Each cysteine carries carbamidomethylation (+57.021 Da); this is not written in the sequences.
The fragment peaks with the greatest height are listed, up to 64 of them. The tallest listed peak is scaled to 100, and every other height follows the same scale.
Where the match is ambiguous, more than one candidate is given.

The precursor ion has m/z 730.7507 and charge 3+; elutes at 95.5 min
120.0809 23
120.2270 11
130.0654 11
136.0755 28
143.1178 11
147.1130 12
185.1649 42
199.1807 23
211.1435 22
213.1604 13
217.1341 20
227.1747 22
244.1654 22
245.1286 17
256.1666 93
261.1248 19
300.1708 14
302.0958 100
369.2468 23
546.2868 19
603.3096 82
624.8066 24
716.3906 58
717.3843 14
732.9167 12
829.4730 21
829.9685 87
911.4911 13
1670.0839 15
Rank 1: AALLYPPHGLNTLIIGPTGSGK (high, 90%)
Calculated monoisotopic mass: 2189.2208 Da | Precursor error: +4.3 ppm | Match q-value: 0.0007
Annotated peaks: 136.0755 -> immonium Y, 147.1130 -> y1, 199.1807 -> internal-LL-28, 227.1747 -> internal-LL, 256.1666 -> b3, 261.1248 -> internal-YP, 369.2468 -> b4, 546.2868 -> y6, 603.3096 -> y7, 716.3906 -> y8, 732.9167 -> y15(2+), 829.4730 -> y9, 829.9685 -> y17(2+), 911.4911 -> y18(2+)

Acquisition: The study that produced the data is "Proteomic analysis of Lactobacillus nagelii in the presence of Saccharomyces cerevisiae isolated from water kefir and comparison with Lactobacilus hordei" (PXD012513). Conditions of this sample: organism: Liquorilactobacillus hordei; strain: TMW 1.1822; material: whole culture cells; treatment: none (single culture); time: 10 hour; medium: water kefir medium. Cleaved with trypsin. MS instrument: Q Exactive HF | fragmentation: HCD.